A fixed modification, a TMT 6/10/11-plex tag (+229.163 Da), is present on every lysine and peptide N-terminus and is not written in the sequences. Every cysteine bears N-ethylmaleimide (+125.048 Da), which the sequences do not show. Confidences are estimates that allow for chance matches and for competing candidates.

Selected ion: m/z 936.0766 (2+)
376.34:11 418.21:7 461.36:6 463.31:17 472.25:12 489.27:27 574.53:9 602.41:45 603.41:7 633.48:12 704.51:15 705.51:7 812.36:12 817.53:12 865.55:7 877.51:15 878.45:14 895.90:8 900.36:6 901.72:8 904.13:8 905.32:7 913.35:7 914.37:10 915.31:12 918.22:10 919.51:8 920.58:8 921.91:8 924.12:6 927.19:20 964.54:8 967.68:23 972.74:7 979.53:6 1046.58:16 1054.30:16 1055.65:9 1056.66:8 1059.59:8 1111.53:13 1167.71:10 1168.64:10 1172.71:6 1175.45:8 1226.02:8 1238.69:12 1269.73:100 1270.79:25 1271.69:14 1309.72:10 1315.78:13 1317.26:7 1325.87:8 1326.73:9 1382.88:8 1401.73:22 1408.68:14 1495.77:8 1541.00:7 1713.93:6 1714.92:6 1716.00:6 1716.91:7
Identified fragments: 376.34 -> y1, 463.31 -> y2, 633.48 -> y4, 704.51 -> y5, 817.53 -> y6, 1059.59 -> y8, 1172.71 -> y9, 1269.73 -> y10, 1382.88 -> y11, 1541.00 -> y13, 418.21 -> b2, 489.27 -> b3, 602.41 -> b4, 812.36 -> b6, 1167.71 -> b9, 1238.69 -> b10, 1309.72 -> b11, 1408.68 -> b12, 1495.77 -> b13, 461.36 -> a3, 574.53 -> a4, 927.19 -> parent-H2O²⁺, 603.41 -> b4+i, 705.51 -> y5+i, 1270.79 -> y10+i
Assignment: TSALPINQIAAVSK - 99%
Chemical formula: C78[13C]8H149N19[15N]2O24
Calculated monoisotopic mass: 1870.1293 Da
Precursor mass error: +5.0 ppm
Matched intensity: 52%
Backbone bonds with an ion: 12 of 13
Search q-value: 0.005
Source protein: Trifunctional enzyme subunit alpha, mitochondrial (Hadha, Q8BMS1)
Taxon: Mus musculus
Measured neutral mass: 1870.139 Da

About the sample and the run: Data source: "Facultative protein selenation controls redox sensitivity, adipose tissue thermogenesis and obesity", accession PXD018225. This sample is of Mus musculus origin. The proteins were cleaved with trypsin. MS instrument: LTQ Orbitrap Velos | fragmentation: CID. Expect fragment mass errors of up to 0.5 m/z.